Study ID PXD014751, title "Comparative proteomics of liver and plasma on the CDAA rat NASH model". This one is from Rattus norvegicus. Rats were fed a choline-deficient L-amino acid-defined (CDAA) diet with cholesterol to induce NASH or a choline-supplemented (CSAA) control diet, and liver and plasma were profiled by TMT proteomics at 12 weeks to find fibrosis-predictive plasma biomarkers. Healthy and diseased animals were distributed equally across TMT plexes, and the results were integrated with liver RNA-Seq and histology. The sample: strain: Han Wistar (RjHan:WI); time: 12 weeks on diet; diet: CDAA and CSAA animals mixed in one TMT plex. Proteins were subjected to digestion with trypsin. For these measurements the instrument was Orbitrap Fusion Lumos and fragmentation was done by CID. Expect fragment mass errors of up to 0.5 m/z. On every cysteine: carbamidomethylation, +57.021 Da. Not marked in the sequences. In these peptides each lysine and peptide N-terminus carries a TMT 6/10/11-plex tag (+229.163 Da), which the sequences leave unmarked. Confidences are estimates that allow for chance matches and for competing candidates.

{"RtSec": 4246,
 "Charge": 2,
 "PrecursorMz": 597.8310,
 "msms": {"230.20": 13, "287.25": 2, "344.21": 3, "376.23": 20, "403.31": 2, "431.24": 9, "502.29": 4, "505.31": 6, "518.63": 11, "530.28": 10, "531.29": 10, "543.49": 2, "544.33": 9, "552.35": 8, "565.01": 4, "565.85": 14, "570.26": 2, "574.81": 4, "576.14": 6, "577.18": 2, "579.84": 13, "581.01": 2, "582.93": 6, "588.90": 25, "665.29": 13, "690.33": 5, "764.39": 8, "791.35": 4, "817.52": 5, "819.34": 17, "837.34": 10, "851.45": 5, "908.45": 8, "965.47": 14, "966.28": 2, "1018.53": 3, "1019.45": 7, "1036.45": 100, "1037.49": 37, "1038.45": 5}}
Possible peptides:
#1 GGSVCEK (99%)
Elemental formula: C44[13C]8H89N11[15N]2O16S
Precursor error: -0.5 ppm
Share of listed intensity explained: 33%
Source protein: Agrin (Agrn, P25304)
Annotated peaks:
287.25  b1
344.21  b2
376.23  y1
403.31  a3
431.24  b3
502.29  a4
505.31  y2
530.28  b4
588.90  precursor-H2O++
665.29  y3
690.33  b5
764.39  y4
791.35  a6
819.34  b6
851.45  y5
908.45  y6